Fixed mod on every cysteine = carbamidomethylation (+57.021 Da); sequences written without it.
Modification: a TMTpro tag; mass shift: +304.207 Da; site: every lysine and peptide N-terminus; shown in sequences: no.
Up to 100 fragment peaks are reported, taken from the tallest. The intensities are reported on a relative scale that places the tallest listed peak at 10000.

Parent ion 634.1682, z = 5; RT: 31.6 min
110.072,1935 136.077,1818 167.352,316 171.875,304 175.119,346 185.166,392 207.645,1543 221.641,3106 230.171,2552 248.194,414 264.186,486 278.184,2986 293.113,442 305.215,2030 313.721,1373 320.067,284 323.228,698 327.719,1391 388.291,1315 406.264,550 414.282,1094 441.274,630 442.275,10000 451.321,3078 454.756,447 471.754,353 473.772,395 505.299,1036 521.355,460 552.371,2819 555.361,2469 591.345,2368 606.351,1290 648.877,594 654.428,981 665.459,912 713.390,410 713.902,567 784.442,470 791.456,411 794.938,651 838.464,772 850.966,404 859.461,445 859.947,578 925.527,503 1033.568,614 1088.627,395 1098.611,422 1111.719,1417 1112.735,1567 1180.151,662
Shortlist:
1. HLVYESDKNKDEMLTK, 99%
Modified residues: only the fixed ones
Molecular formula: C116[13C]28H236N26[15N]8O41S
Monoisotopic mass: 3165.7850 Da
Precursor error: +6.2 ppm
Explained intensity: 60%
Bond coverage: 9 of 15
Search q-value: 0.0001
From protein: Reticulocalbin-1 (Rcn1, Q05186)
Residues: 281-296
Residues the ladder does not order: Y4-E5, D7-D11, E12-M13
Fragment assignments: 110.072: imm H, 136.077: imm Y, 221.641: b1 2+, 278.184: b2 2+, 293.113: int. YE, 305.215: whole tag, 327.719: b3 2+, 414.282: a1, 442.275: b1, 451.321: y1, 454.756: y5-NH3 2+, 473.772: b5 2+, 552.371: y2, 555.361: b2, 654.428: b3, 665.459: y3, 838.464: y13 3+, 925.527: y5, 1033.568: b6

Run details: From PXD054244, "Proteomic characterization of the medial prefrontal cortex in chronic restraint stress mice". The biological material was derived from Mus musculus. Conditions of this sample: material: medial prefrontal cortex. enzyme=trypsin. MS/MS acquired on Orbitrap Fusion Lumos.